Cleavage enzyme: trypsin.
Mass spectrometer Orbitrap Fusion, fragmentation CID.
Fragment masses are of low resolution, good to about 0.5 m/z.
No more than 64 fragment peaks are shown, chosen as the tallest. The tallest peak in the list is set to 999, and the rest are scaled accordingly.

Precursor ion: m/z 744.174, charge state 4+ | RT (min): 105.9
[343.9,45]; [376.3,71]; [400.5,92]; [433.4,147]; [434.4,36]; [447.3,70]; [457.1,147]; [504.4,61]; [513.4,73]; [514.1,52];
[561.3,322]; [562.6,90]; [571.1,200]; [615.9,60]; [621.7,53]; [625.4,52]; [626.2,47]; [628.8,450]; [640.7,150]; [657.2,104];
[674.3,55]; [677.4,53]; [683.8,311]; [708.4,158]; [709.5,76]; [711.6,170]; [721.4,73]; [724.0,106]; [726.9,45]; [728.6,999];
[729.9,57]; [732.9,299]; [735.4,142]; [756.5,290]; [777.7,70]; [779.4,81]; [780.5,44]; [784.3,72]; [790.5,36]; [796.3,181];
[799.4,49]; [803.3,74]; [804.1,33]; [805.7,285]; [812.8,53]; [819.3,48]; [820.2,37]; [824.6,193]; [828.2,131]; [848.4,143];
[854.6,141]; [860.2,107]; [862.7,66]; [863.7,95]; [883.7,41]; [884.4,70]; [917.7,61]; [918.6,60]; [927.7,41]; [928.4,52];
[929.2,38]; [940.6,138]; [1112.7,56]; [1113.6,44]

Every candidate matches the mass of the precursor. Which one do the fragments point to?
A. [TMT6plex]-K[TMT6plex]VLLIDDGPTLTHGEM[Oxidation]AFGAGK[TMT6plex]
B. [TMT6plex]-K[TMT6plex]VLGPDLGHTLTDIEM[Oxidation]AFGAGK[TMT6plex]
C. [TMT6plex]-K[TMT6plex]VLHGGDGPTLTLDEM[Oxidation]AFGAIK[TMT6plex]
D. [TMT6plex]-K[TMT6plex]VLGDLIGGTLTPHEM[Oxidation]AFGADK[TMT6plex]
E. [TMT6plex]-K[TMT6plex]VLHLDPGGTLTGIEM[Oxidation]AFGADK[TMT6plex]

A = [TMT6plex]-K[TMT6plex]VLLIDDGPTLTHGEM[Oxidation]AFGAGK[TMT6plex].

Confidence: confident
Annotated peaks: {"b7²⁺": 628.8, "y4": 561.3, "b15³⁺": 683.8, "y12²⁺ or b16³⁺": 732.9, "b6²⁺": 571.1, "y5": 708.4, "b14³⁺": 640.7, "y2": 433.4, "b4²⁺": 457.1, "y15²⁺": 860.2, "b8²⁺": 657.2, "b3²⁺": 400.5, "y6": 779.4, "y5+i": 709.5, "y1": 376.3, "y16²⁺": 917.7, "y3": 504.4, "y9": 1112.7, "b11²⁺": 812.8, "y6+i": 780.5, "y9+i": 1113.6, "y2+i": 434.4}